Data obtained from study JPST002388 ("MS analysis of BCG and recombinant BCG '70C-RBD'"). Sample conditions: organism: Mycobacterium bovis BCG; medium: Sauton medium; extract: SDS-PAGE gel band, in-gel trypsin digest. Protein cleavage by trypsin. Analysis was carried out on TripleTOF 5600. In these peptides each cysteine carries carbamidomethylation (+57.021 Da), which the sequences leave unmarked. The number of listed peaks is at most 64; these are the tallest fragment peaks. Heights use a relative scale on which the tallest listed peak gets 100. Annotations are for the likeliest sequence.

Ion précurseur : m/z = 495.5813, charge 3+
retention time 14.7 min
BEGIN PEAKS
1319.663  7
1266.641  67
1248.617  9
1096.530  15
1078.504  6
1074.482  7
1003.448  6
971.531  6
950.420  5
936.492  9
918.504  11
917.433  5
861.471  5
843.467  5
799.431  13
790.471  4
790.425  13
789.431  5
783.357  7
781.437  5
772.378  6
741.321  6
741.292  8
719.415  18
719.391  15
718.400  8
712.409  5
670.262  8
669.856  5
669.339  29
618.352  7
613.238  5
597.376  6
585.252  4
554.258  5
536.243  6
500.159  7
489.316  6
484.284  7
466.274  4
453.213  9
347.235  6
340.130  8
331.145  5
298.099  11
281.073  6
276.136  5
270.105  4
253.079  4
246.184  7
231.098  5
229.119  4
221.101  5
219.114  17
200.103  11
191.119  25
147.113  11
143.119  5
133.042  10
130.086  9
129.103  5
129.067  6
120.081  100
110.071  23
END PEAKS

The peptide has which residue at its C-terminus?
Lysine (K).

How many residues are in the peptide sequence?
Peptide length = 13 residues.

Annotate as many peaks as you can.
m/z 147.113: y1
m/z 246.184: y2
m/z 347.235: y3
m/z 484.284: y4
m/z 597.376: y5
m/z 712.409: y6
m/z 799.431: y7
m/z 936.492: y8
m/z 1096.530: y9
m/z 1266.641: y11
m/z 669.339: y12++
m/z 219.114: b2
m/z 276.136: b3
m/z 129.103: y1-H2O
m/z 130.086: y1-NH3
m/z 466.274: y4-H2O
m/z 781.437: y7-H2O
m/z 1078.504: y9-H2O
m/z 1248.617: y11-H2O
m/z 1319.663: y12-H2O
m/z 191.119: a2
m/z 129.067: internal-AG
m/z 229.119: internal-DI
m/z 270.105: internal-CH-CO
m/z 298.099: internal-CH
m/z 331.145: internal-GIC
m/z 453.213: internal-HSDI
m/z 500.159: internal-CHSD
m/z 110.071: imm. H
m/z 120.081: imm. F

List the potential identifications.
FAGICHSDIHTVK
Confidence: 99%

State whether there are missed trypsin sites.
Zero.

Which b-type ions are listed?
b2 and b3.

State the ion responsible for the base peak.
mz=120.081; ion=imm. F; description=the immonium ion of phenylalanine